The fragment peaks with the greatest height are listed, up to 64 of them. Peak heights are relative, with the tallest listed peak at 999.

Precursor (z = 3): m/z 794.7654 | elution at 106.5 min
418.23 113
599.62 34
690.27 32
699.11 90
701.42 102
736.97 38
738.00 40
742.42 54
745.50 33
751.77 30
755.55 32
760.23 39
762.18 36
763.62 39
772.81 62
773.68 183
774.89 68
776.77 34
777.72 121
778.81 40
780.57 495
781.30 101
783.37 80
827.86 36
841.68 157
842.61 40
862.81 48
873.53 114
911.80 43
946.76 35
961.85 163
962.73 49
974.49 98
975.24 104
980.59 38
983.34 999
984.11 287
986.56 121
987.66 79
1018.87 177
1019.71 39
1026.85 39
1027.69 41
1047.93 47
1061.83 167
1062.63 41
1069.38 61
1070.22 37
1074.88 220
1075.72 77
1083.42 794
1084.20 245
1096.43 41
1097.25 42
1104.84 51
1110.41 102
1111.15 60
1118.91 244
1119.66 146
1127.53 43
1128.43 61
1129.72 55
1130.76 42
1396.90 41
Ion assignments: y4 (418.23), y13(2+) (699.11), y7 (701.42), b6-H2O (742.42), y14(2+) (755.55), b14(2+) (841.68), b7 (873.53), b17-NH3(2+) or b17-H2O(2+) (974.49), b17(2+) (983.34), b8 (986.56), b8 iso1 (987.66), b18(2+) (1018.87), b19(2+) (1083.42), y20(2+) (1104.84), b20(2+) (1118.91), y13 (1396.90)
Possible identities:
1. (+43.01)-MRQSLTLIPTLREVPADAEAK (0.70)
2. something unlisted (0.30)

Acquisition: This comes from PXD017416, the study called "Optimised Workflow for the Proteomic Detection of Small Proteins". Derived from Bacillus subtilis subsp. subtilis str. 168. Recorded for this sample: strain: 168 trp+; material: cells; extract: Lys-C digest; method: LTQ Orbitrap Elite, CID. MS/MS fragmentation: CID. Fragment m/z values are accurate only to about 0.5.